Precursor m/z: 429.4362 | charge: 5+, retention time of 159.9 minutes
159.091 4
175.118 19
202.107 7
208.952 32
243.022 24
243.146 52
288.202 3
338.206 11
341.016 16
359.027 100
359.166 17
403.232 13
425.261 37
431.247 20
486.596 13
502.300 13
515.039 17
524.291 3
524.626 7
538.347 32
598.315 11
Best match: SDRLTLLRPDDWHIHLR, 0.99
Mods: none; Elemental formula: C95H151N31O26; Theoretical neutral mass: 2142.1447 Da; Precursor mass error: -0.0 ppm; Share of listed intensity explained: 35%; Bonds covered: 9 of 16; Source protein: Dihydroorotase (pyrC, Q88NW7); Residues: 2-18; Order not fixed by the main ion series: S1-R3, L4-T5, L7-D11
Assignments: 159.091: immonium W, 175.118: y(1), 288.202: y(2), 338.206: y(5)++, 359.166: b(3), 425.261: y(3), 431.247: y(6)++, 486.596: y(11)+++, 524.291: y(12)+++, 538.347: y(4)

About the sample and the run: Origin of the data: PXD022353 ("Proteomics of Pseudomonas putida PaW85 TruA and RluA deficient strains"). This sample is of Pseudomonas putida KT2440 origin. Conditions of this sample: strain: PaW85 (KT2440 isogenic); material: whole cells; genotype: truA deletion; medium: M9 glucose + casamino acids; time: mid-log phase. Protein cleavage by trypsin. Spectra were acquired on LTQ Orbitrap XL.